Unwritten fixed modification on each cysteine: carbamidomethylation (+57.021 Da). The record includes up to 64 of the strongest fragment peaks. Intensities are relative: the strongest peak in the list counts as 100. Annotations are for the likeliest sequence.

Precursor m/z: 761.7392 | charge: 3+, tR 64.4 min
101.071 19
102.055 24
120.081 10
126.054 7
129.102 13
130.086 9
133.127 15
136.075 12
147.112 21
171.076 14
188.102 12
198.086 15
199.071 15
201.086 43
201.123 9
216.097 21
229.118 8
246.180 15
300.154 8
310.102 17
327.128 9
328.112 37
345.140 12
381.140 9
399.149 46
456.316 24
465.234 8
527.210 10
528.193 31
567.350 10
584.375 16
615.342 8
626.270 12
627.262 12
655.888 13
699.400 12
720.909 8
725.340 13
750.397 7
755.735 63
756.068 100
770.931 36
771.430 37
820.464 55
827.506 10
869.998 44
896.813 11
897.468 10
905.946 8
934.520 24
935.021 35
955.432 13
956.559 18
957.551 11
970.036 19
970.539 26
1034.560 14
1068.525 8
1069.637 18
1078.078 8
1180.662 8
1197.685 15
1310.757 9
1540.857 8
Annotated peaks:
147.112: y1+ +K
246.180: y2+ +V
456.316: y4+ +PL
584.375: y5+ +Q
699.400: y6+ +D
827.506: y7+ +K
1197.685: y10+ +QLE
1310.757: y11+ +I
655.888: y11++
1540.857: y13+ +TE
770.931: y13++
820.464: y14++ +V
869.998: y15++ +V
934.520: y16++ +E
970.036: y17++ +A
1034.560: y18++ +E
1078.078: y19++ +S
216.097: b2+ +QS
345.140: b3+ +E
129.102: y1-H2O+
130.086: y1-NH3+
567.350: y5-NH3+
1180.662: y10-NH3+
198.086: b2-H2O+
199.071: b2-NH3+
327.128: b3-H2O+
328.112: b3-NH3+
399.149: b4-NH3+
527.210: b5-H2O+
528.193: b5-NH3+
626.270: b6-H2O+
627.262: b6-NH3+
725.340: b7-H2O+
955.432: b9-H2O+
1068.525: b10-H2O+
905.946: b16-NH3++
101.071: a1+
188.102: a2+
755.735: p-H2O+++
756.068: p-NH3+++
201.086: internal-EA
201.123: internal-VT
229.118: internal-EV
300.154: internal-AEV
102.055: imm(E)
771.430: y13++ M+1
935.021: y16++ M+1
970.539: y17++ M+1
Top candidate: QSEAEVVTEIQLEKDQPLVK
Probability: 99%
Calculated monoisotopic mass: 2282.2006 Da
Error: -2.1 ppm
Cleavages seen: 15 of 19
Protein: Mediator of DNA damage checkpoint protein 1 (MDC1, Q14676)
Species: Homo sapiens
Measured neutral mass: 2282.196 Da
Stretches of unproven order: T8-E9, Q11-E13, P17-L18

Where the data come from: Species sampled: Homo sapiens. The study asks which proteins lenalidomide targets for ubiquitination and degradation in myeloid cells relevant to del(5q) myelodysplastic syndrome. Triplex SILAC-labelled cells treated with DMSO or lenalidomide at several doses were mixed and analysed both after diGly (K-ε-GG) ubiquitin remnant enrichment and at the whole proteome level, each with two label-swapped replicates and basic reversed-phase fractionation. The proteins underwent trypsin digestion. How were the ions fragmented? By HCD.